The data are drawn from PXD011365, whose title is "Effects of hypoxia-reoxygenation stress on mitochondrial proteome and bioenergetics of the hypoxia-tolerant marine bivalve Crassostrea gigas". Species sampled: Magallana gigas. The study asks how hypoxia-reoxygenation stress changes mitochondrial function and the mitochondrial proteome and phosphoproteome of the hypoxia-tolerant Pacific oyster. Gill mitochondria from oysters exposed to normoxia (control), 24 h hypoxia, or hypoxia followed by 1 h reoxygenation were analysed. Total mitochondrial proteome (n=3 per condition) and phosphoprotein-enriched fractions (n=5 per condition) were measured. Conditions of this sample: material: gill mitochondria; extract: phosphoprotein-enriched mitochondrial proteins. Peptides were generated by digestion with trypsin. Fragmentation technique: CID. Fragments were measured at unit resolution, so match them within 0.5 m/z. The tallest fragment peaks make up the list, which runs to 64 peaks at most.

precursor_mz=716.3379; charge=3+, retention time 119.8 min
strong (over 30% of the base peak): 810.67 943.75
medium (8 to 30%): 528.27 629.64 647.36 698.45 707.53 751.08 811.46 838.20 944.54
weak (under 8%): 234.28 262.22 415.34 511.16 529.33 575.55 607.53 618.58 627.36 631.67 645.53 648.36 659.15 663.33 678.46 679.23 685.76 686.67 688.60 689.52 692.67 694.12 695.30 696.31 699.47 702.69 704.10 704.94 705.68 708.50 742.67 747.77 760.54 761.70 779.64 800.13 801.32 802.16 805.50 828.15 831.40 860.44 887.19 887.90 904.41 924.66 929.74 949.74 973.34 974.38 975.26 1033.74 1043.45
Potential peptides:
1) NADNIPLM[+15.9949]IGNM[+15.9949]AIGNWDR (confidence 99%)
Molecular formula: C90H143N27O30S2 | Error: -0.8 ppm | Bond coverage: 3 of 18 | Order not fixed by the main ion series: N1-I5, P6-M12, A13-I14, G15-R19
Peak labels: 528.27 is b5+ or b10++, 647.36 is y5+, 648.36 is y5+ isotope, 751.08 is b14++, 810.67 is y14++, 831.40 is y7+